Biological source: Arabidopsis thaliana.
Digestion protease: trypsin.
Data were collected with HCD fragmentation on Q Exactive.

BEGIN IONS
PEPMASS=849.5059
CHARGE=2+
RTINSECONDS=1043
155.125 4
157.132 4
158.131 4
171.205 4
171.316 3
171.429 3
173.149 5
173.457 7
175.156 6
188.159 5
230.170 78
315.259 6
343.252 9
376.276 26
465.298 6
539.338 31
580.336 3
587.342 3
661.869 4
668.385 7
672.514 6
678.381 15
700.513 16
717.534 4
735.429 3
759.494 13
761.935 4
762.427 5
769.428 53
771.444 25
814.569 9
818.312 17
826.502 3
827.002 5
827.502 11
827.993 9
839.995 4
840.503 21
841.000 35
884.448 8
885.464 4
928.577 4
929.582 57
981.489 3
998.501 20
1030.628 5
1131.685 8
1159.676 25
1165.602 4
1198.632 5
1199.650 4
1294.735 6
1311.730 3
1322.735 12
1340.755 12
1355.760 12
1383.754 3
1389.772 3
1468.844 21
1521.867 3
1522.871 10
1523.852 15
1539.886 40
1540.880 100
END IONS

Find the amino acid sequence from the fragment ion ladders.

Precursor (2+) at m/z 849.5059: neutral mass 1696.997 Da.

Reading from the C-terminal end, the y series starts at water plus a proton (19.018):
y1 376.276: +357.258 = K(+229.16)
y2 539.338: +163.062 = Y
y3 668.385: +129.047 = E
y4 769.428: +101.043 = T
y5 884.448: +115.020 = D
y6 998.501: +114.053 = N
y7 1355.760: +357.259 = K(+229.16)
Gap from the last y ion to MH+: 342.24 = L/I with the terminal +229.16

The b ions, taken from the N-terminus, build up from a proton (1.007):
b1 343.252: +342.245 = L/I with the terminal +229.16
b2 700.513: +357.261 = K(+229.16)
b4 929.582: +229.069 = a gap consistent with D + N
b5 1030.628: +101.046 = T
b6 1159.676: +129.048 = E
b7 1322.735: +163.059 = Y
Step from the final b ion to the whole peptide (MH+ - H2O): 357.26 = K(+229.16)

The matched peptide is [+229.1629]-LK[+229.1629]NDTEYK[+229.1629], calculated mass 1696.997 Da. The mass differences alone cannot distinguish L from I.

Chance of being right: 0.99
Fragment ions:
230.17,cleaved tag
315.26,a1
343.25,b1
376.28,y1
465.30,b4^2
539.34,y2
580.34,b6^2
661.87,b7^2
668.39,y3
672.51,a2
678.38,y7^2
700.51,b2
769.43,y4
840.50,precursor-18^2
841.00,precursor-17^2
884.45,y5
929.58,b4
998.50,y6
1030.63,b5
1159.68,b6
1294.74,a7
1322.74,b7
1355.76,y7